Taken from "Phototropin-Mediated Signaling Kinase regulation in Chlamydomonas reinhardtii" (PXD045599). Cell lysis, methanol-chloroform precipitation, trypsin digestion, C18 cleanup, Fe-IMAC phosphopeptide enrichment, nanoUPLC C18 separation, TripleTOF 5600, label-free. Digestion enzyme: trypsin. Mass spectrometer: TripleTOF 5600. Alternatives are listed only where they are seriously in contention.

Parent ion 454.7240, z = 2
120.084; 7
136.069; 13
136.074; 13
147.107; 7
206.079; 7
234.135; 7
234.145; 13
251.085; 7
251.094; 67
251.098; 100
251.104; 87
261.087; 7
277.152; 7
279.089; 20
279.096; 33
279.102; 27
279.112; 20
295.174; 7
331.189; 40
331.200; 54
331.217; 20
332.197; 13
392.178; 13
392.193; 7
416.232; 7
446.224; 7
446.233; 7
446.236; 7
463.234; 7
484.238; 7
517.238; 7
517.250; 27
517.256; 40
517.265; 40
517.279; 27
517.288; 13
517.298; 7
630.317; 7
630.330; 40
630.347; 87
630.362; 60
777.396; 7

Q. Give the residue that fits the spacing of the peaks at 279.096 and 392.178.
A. The distance between the peaks is 113.082, which fits the residue mass of leucine or isoleucine (L/I), 113.084.

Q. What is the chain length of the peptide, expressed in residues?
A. 8 residues in total.

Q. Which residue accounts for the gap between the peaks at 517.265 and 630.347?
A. Gap of 113.082 observed, consistent with residue mass 113.084 for leucine or isoleucine (L/I).

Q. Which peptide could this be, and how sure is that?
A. DYLADPSK (prob. 99%)

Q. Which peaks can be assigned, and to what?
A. Y immonium 136.074 | y(2) 234.145 | a(2) 251.104 | b(2)-H2O 261.087 | b(2) 279.096 | y(3) 331.200 | b(3) 392.178 | y(4) 446.224 | y(5) 517.265 | y(6) 630.347

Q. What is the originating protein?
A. 60S acidic ribosomal protein P0 (CHLRE_12g520500v5, A8J5Z0), residues 275 to 282.

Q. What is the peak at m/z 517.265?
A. m/z 517.265, ion y(5), the last 5 residues (ADPSK), charge 1+.

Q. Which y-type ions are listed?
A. y2, y3, y4, y5 and y6.

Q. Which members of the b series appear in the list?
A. b2 and b3.